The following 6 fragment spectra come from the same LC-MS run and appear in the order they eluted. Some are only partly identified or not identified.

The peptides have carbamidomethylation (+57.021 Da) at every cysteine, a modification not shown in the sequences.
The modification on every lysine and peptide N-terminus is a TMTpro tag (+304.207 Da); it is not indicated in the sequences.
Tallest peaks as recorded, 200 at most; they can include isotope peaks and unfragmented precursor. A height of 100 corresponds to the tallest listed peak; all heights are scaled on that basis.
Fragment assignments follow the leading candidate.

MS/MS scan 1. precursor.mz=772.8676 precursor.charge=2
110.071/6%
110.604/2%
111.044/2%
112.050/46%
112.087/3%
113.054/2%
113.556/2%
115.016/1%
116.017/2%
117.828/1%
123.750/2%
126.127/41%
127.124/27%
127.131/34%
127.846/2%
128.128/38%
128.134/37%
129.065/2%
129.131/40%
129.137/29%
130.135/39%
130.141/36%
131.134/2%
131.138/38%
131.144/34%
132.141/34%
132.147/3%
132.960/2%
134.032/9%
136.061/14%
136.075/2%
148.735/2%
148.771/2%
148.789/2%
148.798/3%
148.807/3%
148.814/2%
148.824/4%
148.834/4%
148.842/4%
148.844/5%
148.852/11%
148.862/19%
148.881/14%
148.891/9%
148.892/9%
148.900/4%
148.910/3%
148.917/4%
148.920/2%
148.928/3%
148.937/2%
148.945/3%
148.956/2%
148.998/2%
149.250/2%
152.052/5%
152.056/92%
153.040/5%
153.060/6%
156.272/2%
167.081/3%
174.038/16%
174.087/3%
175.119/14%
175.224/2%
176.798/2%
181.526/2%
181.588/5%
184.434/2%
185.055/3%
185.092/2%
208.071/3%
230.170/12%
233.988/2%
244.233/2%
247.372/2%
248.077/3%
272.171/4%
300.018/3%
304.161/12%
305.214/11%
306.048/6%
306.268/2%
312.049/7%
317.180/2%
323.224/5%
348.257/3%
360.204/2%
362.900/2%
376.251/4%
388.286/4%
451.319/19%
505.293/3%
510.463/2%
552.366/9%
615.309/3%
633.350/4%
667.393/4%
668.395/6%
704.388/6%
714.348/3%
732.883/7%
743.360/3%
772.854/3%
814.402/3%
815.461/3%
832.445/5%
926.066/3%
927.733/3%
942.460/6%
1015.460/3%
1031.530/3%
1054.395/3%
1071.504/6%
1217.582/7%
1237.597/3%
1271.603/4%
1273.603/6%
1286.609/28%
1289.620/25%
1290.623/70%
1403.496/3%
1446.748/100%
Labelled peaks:
y1 175.119
y2 304.161
b1 376.251
b2 505.293
b4 633.350
b5 704.388
b6 832.445
y5-98 615.309
y6-98 743.360
y7-98 814.402
y9-98 942.460
y10-98 1071.504
a1 348.257
Imm-R-17 112.087
whole tag 305.214
reporter ion 126.127
reporter ion 127.124
reporter ion 127.131
reporter ion 128.128
reporter ion 128.134
reporter ion 129.131
reporter ion 129.137
reporter ion 130.135
reporter ion 130.141
reporter ion 131.134
reporter ion 131.138
reporter ion 131.144
reporter ion 132.141
reporter ion 132.147
Interpretation: AEGAAQLS[Phospho]EER [strong]
Error: +0.2 ppm; Intensity explained: 41%; Organism: Mus musculus

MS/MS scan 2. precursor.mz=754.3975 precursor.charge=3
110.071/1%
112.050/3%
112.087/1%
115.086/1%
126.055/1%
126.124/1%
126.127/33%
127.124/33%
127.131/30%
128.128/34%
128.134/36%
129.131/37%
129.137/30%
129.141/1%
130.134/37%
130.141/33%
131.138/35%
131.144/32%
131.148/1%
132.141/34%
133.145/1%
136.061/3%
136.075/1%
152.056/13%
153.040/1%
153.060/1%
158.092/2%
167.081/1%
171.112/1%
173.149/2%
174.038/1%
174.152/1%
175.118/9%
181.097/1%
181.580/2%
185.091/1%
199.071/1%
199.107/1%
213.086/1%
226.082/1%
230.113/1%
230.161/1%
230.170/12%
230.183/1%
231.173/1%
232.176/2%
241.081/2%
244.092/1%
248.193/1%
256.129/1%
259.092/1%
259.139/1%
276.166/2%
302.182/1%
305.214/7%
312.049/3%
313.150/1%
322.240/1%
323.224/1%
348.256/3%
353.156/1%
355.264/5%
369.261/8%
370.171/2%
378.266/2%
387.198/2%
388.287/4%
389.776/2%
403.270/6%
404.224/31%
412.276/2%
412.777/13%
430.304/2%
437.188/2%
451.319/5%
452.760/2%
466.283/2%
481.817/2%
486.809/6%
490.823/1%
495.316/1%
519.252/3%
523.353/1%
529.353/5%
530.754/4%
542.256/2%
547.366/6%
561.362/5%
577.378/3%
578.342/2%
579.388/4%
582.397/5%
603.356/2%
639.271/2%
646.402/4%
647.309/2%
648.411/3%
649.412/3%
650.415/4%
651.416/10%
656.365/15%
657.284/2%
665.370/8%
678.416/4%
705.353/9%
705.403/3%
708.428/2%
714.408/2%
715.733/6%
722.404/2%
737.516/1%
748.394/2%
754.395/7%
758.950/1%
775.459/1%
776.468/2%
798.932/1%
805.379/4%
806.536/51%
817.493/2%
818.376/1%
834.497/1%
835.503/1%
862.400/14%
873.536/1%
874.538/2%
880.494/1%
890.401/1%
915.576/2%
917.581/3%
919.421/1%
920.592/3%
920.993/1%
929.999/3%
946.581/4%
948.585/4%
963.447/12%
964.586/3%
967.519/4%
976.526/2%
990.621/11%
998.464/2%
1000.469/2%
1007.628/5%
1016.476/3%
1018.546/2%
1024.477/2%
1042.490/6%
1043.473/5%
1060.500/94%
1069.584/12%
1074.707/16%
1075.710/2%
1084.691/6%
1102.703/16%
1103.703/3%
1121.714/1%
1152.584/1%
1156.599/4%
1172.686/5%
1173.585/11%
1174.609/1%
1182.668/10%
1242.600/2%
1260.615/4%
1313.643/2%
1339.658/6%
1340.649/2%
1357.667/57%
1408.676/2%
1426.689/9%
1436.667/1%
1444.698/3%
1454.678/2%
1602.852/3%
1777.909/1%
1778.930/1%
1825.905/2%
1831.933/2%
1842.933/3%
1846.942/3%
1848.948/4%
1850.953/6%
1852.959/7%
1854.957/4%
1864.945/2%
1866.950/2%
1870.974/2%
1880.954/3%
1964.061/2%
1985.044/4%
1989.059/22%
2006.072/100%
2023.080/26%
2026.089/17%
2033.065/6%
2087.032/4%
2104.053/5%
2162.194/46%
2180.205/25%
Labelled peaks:
y1 175.118
y2 276.166
y3 404.224
y4 519.252
y5 647.309
y7 805.379
y8 862.400
y9 963.447
y10 1060.500
y10^2 530.754
y11 1173.585
y12 1260.615
y13 1357.667
b1 737.516
b1^2 369.261
b2^2 452.760
y1-17 158.092
y2-17 259.139
y3-17 387.198
y10-18 1042.490
y10-17 1043.473
y12-18 1242.600
y13-18 1339.658
y14-98 1426.689
b2-98 806.536
b4-98 990.621
b9-98^2 708.428
b10-98^2 758.950
b10-18^2 798.932
b12-98^2 880.494
precursor-18^3 748.394
precursor^3 754.395
int PS-18 167.081
int PT-28 171.112
int PT-18 181.097
int PS 185.091
int PT 199.107
int TQ 230.113
int QD 244.092
int PTG 256.129
int PTGG 313.150
int PTGGTQ 542.256
Imm-R-17 112.087
whole tag 305.214
reporter ion 126.124
reporter ion 126.127
reporter ion 127.124
reporter ion 127.131
reporter ion 128.128
reporter ion 128.134
reporter ion 129.131
reporter ion 129.137
reporter ion 129.141
reporter ion 130.134
reporter ion 130.141
reporter ion 131.138
reporter ion 131.144
reporter ion 131.148
reporter ion 132.141
reporter ion 133.145
Interpretation: KS[Phospho]PSLPTGGTQDQTR [very strong]
Error: -0.1 ppm; Intensity explained: 54%; Organism: Mus musculus

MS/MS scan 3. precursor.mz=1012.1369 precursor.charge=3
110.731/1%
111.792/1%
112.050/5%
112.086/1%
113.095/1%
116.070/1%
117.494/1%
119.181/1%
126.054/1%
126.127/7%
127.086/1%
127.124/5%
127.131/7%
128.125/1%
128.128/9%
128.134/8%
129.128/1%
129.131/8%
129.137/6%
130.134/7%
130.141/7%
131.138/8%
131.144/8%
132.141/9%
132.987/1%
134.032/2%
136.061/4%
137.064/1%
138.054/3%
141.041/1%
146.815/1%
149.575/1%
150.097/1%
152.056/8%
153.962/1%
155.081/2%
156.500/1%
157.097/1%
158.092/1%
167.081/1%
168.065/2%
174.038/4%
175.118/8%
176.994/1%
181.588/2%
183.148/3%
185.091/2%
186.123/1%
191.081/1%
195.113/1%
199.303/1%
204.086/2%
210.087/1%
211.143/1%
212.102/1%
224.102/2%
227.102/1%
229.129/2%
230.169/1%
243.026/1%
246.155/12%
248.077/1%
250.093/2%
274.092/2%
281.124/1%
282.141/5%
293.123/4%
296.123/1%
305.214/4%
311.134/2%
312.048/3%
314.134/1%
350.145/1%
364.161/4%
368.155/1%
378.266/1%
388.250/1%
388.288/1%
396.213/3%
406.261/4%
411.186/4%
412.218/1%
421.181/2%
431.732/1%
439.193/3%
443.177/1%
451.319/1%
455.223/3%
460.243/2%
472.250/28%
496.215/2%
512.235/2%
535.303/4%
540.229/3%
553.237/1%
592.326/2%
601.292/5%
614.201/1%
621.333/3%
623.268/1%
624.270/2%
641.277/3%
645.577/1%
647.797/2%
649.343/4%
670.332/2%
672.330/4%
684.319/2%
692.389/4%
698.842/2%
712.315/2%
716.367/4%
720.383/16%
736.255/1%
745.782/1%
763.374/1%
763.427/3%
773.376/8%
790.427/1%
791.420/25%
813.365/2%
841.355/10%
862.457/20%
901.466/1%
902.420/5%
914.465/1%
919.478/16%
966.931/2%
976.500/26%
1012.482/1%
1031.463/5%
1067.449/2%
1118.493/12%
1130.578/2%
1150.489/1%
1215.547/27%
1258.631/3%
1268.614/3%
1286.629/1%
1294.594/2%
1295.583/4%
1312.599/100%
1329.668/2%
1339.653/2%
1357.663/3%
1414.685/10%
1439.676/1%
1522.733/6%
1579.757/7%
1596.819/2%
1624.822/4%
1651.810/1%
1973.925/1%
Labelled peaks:
y1 175.118
y2 246.155
y4 472.250
y5 601.292
y6 672.330
y7 773.376
y8 902.420
y9 1031.463
y10 1118.493
y11 1215.547
y12 1312.599
y14 1522.733
y15 1579.757
b1 406.261
b2 535.303
b3 592.326
b4 649.343
b5 720.383
b6 791.420
b7 862.457
b8 919.478
b9 976.500
b11 1130.578
y1-17 158.092
y2-17 229.129
y4-17 455.223
y12-18 1294.594
y12-17 1295.583
y12-18^2 647.797
b8-18 901.466
b13-98 1286.629
b14-98 1357.663
b15-98 1414.685
b17-98 1624.822
a1 378.266
a5 692.389
a6 763.427
int GP-28 127.086
int GP 155.081
int PS-28 157.097
int PS-18 167.081
int PL-28 183.148
int PS 185.091
int PP 195.113
int PL 211.143
int GGP 212.102
int EP 227.102
int PSE-18 296.123
int PSE 314.134
int PPSE 411.186
int PSEE 443.177
int PPSEE 540.229
int PPSEET 641.277
Imm-R-17 112.086
whole tag 305.214
reporter ion 126.127
reporter ion 127.124
reporter ion 127.131
reporter ion 128.125
reporter ion 128.128
reporter ion 128.134
reporter ion 129.128
reporter ion 129.131
reporter ion 129.137
reporter ion 130.134
reporter ion 130.141
reporter ion 131.138
reporter ion 131.144
reporter ion 132.141
Interpretation: TEGGAAAGGPGS[Phospho]SAGPLPPSEETAEPEAR [weak]; alternatively TEGGAAAGGPGSS[Phospho]AGPLPPSEETAEPEAR [weak]
Organism: Mus musculus

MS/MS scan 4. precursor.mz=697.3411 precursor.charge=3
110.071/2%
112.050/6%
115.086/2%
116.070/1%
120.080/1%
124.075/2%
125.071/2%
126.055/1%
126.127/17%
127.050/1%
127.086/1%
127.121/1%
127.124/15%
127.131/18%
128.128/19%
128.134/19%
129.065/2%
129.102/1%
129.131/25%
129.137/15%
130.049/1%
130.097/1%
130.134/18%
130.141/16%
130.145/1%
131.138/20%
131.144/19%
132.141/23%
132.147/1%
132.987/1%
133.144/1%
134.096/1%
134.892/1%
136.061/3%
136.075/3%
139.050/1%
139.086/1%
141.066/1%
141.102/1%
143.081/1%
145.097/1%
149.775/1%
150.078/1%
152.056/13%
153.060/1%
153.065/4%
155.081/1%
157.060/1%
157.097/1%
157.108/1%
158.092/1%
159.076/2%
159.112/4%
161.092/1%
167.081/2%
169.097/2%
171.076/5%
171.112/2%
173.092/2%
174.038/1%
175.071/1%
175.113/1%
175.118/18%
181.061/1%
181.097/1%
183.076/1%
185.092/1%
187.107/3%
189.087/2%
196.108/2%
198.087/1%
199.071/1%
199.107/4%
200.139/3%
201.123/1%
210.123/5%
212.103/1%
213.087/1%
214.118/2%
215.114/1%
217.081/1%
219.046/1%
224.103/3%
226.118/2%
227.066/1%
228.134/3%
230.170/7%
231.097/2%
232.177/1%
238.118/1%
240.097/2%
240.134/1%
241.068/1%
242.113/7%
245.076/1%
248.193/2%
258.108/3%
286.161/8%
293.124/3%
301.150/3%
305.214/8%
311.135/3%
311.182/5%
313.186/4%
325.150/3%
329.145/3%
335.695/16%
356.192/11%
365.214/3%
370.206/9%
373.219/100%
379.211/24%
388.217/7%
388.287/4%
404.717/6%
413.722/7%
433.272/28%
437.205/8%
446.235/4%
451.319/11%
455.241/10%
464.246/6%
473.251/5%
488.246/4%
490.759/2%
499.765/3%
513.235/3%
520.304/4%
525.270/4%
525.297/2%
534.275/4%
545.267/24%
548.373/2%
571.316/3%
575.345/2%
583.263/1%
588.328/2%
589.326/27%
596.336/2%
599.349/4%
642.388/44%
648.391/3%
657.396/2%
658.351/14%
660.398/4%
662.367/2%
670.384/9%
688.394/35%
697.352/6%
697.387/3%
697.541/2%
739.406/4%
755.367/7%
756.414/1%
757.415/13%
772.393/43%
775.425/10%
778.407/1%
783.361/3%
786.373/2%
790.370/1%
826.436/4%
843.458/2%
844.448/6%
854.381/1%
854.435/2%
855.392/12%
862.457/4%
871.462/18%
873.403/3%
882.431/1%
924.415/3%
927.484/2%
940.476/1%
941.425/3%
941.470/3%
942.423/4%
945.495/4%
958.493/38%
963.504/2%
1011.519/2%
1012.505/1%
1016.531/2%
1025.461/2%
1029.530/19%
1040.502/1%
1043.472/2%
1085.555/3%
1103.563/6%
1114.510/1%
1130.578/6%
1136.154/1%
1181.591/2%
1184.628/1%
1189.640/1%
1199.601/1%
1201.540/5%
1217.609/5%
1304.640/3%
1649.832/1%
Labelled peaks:
y1 175.118
y3 373.219
y4 488.246
y5 545.267
y6 658.351
y7 772.393
y8 871.462
y9 958.493
y10 1029.530
y11 1130.578
y12 1217.609
y13 1304.640
b1 433.272
b2 520.304
b4 786.373
b5 873.403
y1-18 157.108
y1-17 158.092
y3-17 356.192
y7-17 755.367
y8-17 854.435
y9-18 940.476
y9-17 941.470
y10-18 1011.519
y10-17 1012.505
y12-18 1199.601
b3-98 589.326
b4-98 688.394
b5-98 775.425
b5-18 855.392
b6-98 862.457
b6-18 942.423
b7-98 963.504
b7-18 1043.472
b8-18 1114.510
b9-18 1201.540
int AS-18 141.066
int TA-28 145.097
int TA-18 155.081
int SS-18 157.060
int AS 159.076
int VS-28 159.112
int ST-28 161.092
int VS-18 169.097
int ST-18 171.076
int LG 171.112
int TA 173.092
int SS 175.071
int PT-18 181.097
int DP-28 185.092
int VS 187.107
int ST 189.087
int PT 199.107
int NL-28 200.139
int DP 213.087
int VN 214.118
int NL 228.134
int SVN 301.150
whole tag 305.214
reporter ion 126.127
reporter ion 127.121
reporter ion 127.124
reporter ion 127.131
reporter ion 128.128
reporter ion 128.134
reporter ion 129.131
reporter ion 129.137
reporter ion 130.134
reporter ion 130.141
reporter ion 130.145
reporter ion 131.138
reporter ion 131.144
reporter ion 132.141
reporter ion 132.147
reporter ion 133.144
Interpretation: QSS[Phospho]VSSTASVNLGDPTR [strong]
Error: +0.1 ppm; Intensity explained: 63%; Organism: Mus musculus

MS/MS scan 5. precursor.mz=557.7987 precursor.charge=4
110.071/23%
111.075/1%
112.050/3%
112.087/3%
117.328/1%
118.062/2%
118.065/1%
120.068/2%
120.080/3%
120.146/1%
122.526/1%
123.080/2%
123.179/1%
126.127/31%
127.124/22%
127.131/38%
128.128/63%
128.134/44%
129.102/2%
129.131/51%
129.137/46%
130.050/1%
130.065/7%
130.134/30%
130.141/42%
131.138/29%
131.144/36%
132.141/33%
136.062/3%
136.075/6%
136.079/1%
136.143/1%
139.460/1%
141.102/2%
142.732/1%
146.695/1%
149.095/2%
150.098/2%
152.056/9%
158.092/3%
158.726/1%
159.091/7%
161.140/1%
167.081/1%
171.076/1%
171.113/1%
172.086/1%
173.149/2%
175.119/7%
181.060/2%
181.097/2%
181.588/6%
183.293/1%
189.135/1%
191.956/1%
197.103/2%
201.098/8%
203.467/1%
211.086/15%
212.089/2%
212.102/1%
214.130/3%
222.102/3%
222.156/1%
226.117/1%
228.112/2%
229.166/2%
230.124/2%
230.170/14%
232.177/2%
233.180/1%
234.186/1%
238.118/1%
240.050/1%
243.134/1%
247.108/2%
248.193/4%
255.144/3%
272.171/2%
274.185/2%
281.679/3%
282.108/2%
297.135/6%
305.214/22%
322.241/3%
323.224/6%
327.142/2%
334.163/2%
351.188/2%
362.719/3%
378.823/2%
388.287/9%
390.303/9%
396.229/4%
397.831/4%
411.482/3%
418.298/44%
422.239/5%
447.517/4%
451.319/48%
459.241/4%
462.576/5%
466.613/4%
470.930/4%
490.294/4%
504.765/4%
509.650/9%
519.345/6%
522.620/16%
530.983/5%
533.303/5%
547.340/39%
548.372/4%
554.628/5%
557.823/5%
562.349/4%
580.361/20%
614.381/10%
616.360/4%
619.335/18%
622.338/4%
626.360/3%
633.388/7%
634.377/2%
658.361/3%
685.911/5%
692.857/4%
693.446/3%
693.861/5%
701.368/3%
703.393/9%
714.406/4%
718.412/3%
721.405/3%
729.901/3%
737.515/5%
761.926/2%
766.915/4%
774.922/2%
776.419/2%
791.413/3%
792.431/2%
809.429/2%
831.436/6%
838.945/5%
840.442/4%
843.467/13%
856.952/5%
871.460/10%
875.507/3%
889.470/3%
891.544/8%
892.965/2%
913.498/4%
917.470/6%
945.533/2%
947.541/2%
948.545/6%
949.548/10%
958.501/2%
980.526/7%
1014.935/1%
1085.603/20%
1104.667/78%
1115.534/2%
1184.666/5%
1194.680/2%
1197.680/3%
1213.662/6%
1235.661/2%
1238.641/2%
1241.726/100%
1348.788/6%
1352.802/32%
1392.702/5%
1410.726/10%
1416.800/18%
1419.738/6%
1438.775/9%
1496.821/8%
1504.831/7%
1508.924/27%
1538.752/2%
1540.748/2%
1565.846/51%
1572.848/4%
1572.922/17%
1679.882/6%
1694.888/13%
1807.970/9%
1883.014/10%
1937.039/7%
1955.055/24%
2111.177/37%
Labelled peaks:
y1 451.319
y2 580.361
y3 693.446
y5 891.544
y7 1104.667
y8 1241.726
y9^2 714.406
b1 418.298
b2 547.340
b3 634.377
y2-18 562.349
y2-18^2 281.679
y10-98 1496.821
y11-98^2 792.431
y12-98^2 856.952
b3-18 616.360
b4-98 703.393
b5-98 889.470
b12-98 1679.882
b12-98^2 840.442
a1 390.303
a2 519.345
precursor-98^4 533.303
int HGR 351.188
Imm-H 110.071
Imm-R-17 112.087
Imm-W 159.091
whole tag 305.214
reporter ion 126.127
reporter ion 127.124
reporter ion 127.131
reporter ion 128.128
reporter ion 128.134
reporter ion 129.131
reporter ion 129.137
reporter ion 130.134
reporter ion 130.141
reporter ion 131.138
reporter ion 131.144
reporter ion 132.141
Imm-H 13C 111.075
Interpretation: LESS[Phospho]WHGRPTLEK [moderate]; alternatively LES[Phospho]SWHGRPTLEK [very weak]
Organism: Mus musculus

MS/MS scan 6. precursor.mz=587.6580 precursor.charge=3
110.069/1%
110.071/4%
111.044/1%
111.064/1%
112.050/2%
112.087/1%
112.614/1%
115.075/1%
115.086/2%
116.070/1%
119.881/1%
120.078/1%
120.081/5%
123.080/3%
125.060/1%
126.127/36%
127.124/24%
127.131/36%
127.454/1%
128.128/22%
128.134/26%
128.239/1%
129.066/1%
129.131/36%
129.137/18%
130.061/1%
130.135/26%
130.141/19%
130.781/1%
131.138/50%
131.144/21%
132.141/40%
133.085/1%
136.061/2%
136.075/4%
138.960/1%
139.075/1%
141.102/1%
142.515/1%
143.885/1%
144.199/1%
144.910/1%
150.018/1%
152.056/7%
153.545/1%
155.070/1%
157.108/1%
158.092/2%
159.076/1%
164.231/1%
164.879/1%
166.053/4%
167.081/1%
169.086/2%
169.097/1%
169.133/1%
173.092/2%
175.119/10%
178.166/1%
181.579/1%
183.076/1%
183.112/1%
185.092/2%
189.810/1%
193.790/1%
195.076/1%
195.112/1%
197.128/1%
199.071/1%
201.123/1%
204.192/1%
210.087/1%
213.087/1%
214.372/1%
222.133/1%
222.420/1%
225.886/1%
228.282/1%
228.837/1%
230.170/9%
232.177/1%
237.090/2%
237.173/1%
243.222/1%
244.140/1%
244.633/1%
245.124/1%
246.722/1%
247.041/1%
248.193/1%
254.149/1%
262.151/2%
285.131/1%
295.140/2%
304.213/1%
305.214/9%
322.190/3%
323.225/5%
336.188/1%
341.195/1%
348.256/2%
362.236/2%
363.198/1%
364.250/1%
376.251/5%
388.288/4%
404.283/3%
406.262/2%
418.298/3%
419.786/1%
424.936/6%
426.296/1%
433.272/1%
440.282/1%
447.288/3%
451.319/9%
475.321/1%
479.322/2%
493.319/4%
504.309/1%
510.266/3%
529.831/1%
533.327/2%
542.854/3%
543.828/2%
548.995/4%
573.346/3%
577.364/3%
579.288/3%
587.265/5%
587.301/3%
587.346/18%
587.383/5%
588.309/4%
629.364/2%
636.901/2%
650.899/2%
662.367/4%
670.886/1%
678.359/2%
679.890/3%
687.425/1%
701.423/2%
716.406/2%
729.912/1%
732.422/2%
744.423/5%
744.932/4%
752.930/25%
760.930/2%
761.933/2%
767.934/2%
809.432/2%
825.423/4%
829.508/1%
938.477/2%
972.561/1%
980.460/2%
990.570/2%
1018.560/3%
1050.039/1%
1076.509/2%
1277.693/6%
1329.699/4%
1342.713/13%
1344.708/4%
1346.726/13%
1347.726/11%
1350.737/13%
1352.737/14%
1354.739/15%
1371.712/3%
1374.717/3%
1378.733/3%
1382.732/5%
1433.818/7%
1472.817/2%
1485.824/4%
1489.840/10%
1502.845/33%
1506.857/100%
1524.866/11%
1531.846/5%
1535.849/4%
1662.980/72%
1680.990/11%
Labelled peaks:
y1 175.119
y2 262.151
y3 363.198
y4 510.266
y8^2 678.359
b1 406.262
b2^2 419.786
b3^2 493.319
b4^2 542.854
y1-18 157.108
y1-17 158.092
y2-18 244.140
y2-17 245.124
y5-98 579.288
y7-98 825.423
y8-98^2 629.364
b5-98^2 577.364
b6-98^2 650.899
b7-98^2 701.423
Imm-R-17 112.087
Imm-F 120.081
whole tag 305.214
reporter ion 126.127
reporter ion 127.124
reporter ion 127.131
reporter ion 128.128
reporter ion 128.134
reporter ion 129.131
reporter ion 129.137
reporter ion 130.135
reporter ion 130.141
reporter ion 131.138
reporter ion 131.144
reporter ion 132.141
Interpretation: TKFVS[Phospho]FTSR [strong]
Error: +0.1 ppm; Intensity explained: 40%; Organism: Mus musculus

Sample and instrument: The origin of the sample is Mus musculus. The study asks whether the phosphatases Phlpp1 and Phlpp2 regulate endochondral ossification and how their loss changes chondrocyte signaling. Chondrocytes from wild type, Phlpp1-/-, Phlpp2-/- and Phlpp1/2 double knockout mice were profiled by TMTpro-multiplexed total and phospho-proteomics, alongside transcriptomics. Digestion protease: trypsin. Mass spectrometer used: Orbitrap Fusion Lumos.